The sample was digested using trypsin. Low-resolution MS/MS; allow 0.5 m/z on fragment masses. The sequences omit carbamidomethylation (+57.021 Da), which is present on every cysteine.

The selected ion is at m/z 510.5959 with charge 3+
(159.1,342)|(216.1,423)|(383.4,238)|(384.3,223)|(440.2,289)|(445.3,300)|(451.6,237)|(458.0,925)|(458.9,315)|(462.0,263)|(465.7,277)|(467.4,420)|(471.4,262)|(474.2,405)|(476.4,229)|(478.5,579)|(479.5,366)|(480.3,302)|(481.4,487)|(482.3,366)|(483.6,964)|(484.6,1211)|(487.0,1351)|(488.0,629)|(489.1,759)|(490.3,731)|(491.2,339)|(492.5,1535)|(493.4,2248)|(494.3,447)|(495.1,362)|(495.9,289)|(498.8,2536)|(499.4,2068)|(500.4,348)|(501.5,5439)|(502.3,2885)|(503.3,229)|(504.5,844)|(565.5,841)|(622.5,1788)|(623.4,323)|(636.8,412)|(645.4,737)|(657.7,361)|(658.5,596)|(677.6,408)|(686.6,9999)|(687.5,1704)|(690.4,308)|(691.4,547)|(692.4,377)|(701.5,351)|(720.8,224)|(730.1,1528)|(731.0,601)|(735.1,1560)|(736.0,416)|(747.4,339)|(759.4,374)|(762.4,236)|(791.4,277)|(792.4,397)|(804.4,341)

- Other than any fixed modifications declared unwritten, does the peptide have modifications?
  No modification to report.

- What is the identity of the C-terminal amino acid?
  Lysine (K).

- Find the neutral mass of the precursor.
  It comes to 1528.766 Da, via (m/z − 1.00728) × 3.

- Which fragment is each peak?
  y4 = 501.5, y8^2+ = 483.6, y9^2+ = 565.5, y10^2+ = 622.5, y12^2+ = 686.6, y12^3+ = 458.0, y13^2+ = 730.1, y13^3+ = 487.0, b2 = 159.1, b3 = 216.1

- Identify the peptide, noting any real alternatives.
  ASGANYSIHQEKPK 0.99

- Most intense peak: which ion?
  Assignment for m/z 686.6: y12^2+, i.e. the last 12 residues (GANYSIHQEKPK), charge 2+.